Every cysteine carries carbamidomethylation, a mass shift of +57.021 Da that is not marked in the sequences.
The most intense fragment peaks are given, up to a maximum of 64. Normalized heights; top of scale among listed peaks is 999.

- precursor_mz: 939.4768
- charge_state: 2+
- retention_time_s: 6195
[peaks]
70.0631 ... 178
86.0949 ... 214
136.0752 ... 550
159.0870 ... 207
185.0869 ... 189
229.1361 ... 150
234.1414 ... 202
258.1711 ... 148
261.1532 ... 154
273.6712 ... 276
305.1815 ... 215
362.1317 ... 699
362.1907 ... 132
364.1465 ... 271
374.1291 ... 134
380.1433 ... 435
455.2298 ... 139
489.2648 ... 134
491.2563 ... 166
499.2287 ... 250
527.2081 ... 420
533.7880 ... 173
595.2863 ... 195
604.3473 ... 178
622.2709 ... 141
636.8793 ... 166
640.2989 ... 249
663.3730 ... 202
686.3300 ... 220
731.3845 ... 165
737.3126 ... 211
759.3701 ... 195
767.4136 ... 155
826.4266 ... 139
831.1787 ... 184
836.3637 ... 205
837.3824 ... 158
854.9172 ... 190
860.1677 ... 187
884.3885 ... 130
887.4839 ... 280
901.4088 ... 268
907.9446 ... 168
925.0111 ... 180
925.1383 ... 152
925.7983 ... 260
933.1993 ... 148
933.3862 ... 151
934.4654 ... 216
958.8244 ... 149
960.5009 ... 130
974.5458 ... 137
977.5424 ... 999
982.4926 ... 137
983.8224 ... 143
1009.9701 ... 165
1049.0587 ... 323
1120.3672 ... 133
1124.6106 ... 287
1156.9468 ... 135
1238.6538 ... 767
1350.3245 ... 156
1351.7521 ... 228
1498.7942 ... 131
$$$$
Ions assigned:
* 70.0631 = imm(P)
* 86.0949 = imm(L/I)
* 136.0752 = imm(Y)
* 234.1414 = y2
* 305.1815 = y3
* 362.1317 = b3-H2O
* 364.1465 = int(SEF)
* 380.1433 = b3
* 491.2563 = y4
* 527.2081 = b4
* 604.3473 = y5
* 640.2989 = b5
* 737.3126 = b6-NH3
* 767.4136 = y6
* 884.3885 = b7-NH3
* 901.4088 = b7
* 960.5009 = y8-NH3
* 977.5424 = y8
* 1124.6106 = y9
* 1238.6538 = y10
* 1351.7521 = y11
* 1498.7942 = y12
Suggested sequence: YSEFINFPIYLWASK
Probability correct: 99%
Modifications: none; Bonds covered: 10 of 14; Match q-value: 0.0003; Protein: Endoplasmin homolog (L484_021880, W9SBY5); Residues: 273-287

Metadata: The sample was obtained from Morus alba. Sample conditions: material: suspension culture cells; extract: total protein, phenol extraction, tryptic digest. The peptides result from digestion with trypsin. The measurements used 6550 iFunnel Q-TOF LC/MS as the mass spectrometer and CID for fragmentation.